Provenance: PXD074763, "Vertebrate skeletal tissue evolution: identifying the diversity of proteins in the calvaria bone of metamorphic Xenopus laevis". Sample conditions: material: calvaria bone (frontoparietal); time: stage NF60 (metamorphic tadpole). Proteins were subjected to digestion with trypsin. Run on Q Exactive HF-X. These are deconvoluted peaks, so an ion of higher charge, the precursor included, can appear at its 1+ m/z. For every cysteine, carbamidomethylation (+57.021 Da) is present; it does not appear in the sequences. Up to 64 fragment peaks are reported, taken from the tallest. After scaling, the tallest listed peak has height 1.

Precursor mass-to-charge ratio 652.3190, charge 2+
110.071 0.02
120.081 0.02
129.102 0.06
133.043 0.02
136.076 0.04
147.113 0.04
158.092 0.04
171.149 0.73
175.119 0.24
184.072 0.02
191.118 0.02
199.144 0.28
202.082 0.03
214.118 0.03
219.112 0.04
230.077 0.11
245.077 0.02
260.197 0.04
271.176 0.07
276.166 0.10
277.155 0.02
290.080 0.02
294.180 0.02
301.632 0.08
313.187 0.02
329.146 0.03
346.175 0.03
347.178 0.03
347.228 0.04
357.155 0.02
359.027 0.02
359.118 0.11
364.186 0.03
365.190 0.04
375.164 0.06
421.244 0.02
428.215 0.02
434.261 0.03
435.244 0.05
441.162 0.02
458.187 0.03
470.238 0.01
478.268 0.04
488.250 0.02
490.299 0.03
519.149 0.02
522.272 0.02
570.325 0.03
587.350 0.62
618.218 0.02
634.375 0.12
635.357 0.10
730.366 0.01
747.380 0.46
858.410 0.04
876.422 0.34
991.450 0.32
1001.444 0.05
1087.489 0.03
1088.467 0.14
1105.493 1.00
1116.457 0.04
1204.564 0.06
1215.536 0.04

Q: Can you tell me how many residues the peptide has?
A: Residues: 11.

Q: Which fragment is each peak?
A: immonium C(cam) 133.043, y1-NH3 158.092, a2 171.149, y1 175.119, b2 199.144, internal ND-CO 202.082, internal VN 214.118, internal ND 230.077, internal DE 245.077, y2 276.166, internal EC 290.080, y5++ 294.180, b3 313.187, internal VND 329.146, internal NDE 359.118, y6-H2O++ 365.190, b4 428.215, internal VNDE 458.187, y4 490.299, internal NDEC 519.149, y5-NH3 570.325, y5 587.350, y6 747.380, y7-H2O 858.410, y7 876.422, y8 991.450, y9-H2O 1087.489, y9-NH3 1088.467, y9 1105.493, y10 1204.564

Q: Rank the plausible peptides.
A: VVNDECPTITR (near certain, 99%)